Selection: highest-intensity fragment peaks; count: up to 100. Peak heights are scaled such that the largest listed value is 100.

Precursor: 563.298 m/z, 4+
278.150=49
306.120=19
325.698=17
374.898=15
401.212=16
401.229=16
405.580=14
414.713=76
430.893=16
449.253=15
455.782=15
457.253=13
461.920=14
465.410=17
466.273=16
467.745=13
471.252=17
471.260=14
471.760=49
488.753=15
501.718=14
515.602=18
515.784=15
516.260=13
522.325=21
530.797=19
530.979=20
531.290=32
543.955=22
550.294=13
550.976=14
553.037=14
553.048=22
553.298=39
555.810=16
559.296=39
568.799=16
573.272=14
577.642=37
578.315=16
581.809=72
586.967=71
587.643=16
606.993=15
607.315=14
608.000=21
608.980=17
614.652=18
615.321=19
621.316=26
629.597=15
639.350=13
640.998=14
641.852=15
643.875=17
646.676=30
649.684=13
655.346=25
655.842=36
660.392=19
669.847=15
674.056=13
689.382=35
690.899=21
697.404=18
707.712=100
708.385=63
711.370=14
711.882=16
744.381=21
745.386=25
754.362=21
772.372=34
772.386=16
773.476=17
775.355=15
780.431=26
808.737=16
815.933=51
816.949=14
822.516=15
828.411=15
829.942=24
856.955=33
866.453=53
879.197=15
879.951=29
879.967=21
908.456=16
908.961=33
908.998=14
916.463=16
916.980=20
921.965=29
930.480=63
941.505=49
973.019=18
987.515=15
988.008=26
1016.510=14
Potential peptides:
#1 [Acetyl]-SGKDRIEIFPSRMAQTIMK (strong, 90%)
Modifications: acetylation on the N-terminus | Elemental formula: C97H164N28O29S2 | Share of listed intensity explained: 29% | Bond coverage: 8 of 18 | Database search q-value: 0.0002 | Protein match: V-type proton ATPase subunit D (Atp6v1d, P57746) | Residues: 2-20 | Neutral mass: 2249.163 Da | Order taken from the database: G2-E7, P10-A14, M18-K19
Fragment assignments: 278.150 y2+, 581.809 y10++, 655.346 y11++, 711.882 y12++, 707.712 y18+++, 828.411 b7+, 414.713 b7++, 941.505 b8+, 471.260 b8++, 815.933 b14++, 879.951 b15++, 586.967 b15+++, 930.480 b16++, 921.965 b16-NH3++, 457.253 int GKDR, 655.842 y11++ M+1

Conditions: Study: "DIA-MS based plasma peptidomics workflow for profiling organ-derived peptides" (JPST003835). In terms of species, the sample is from Mus musculus. Recorded for this sample: material: cerebellum; extract: endogenous peptide extract. Digestion: none; peptides measured without protease treatment. Data acquired on timsTOF HT.